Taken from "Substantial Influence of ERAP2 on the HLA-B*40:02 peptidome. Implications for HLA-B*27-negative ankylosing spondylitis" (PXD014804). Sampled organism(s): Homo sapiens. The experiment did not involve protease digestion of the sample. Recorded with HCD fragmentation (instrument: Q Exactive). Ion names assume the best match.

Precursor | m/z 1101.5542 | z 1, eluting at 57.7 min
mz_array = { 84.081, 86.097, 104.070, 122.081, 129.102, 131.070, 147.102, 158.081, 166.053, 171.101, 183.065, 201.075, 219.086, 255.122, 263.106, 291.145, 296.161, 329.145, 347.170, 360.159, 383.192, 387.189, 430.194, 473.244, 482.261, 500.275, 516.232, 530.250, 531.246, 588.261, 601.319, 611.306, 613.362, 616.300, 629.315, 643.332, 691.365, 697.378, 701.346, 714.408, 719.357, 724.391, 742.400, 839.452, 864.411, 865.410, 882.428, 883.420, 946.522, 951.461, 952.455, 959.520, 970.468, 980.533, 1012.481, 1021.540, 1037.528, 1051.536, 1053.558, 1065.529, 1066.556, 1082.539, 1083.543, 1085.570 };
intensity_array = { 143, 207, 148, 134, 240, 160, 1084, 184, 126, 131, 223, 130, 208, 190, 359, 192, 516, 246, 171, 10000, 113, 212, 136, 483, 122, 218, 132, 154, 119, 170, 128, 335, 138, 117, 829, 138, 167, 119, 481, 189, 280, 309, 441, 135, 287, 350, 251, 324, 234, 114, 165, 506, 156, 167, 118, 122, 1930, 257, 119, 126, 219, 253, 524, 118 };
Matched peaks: 166.053 y1 +M[Oxidation]; 263.106 y2 +P; 360.159 y3 +P; 473.244 y4 +I; 701.346 y6 +EV; 530.250 b5; 629.315 b6 +V; 742.400 b7 +I; 839.452 b8 +P; 296.161 y3-CH4SO; 611.306 b6-H2O; 724.391 b7-H2O; 601.319 a6; 714.408 a7; 1083.543 p-H2O; 387.189 internal TGEV; 86.097 immonium L/I
Potential peptides:
1. LETGEVIPPM[Oxidation] | near certain, 99%
Modified residues: oxidation on M10; Molecular formula: C48H80N10O17S; Calculated monoisotopic mass: 1100.5424 Da; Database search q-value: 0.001; Protein match: NADH dehydrogenase [ubiquinone] 1 beta subcomplex subunit 6 (NDUFB6, O95139); Location: 111-120